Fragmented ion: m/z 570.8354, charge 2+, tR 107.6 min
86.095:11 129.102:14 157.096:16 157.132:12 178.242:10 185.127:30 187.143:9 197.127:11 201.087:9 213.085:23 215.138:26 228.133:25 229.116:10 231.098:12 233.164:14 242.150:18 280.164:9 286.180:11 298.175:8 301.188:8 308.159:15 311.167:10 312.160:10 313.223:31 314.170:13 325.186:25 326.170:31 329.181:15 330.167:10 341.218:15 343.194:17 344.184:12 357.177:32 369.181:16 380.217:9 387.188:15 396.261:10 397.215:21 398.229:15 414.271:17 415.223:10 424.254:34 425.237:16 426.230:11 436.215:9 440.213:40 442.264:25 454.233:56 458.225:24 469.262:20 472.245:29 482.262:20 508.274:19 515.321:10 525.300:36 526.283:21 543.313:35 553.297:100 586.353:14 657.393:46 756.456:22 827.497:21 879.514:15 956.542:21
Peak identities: 301.188 is y3 | 414.271 is y4 | 515.321 is y5 | 586.353 is y6 | 657.393 is y7 | 756.456 is y8 | 827.497 is y9 | 956.542 is y10 | 185.127 is b2 | 314.170 is b3 | 129.102 is y1-H2O | 396.261 is y4-H2O | 157.132 is a2 | 286.180 is a3 | 86.095 is Imm-L/I
Leading candidate: LAEAVAATLGPK - 99%
Molecular formula: C51H89N13O16 | Monoisotopic mass: 1139.6550 Da | Precursor error: +1.1 ppm | Bond coverage: 8 of 11 | Peptide ends: one end was not made by the enzyme

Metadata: Digested with trypsin. Fragmentation used: HCD.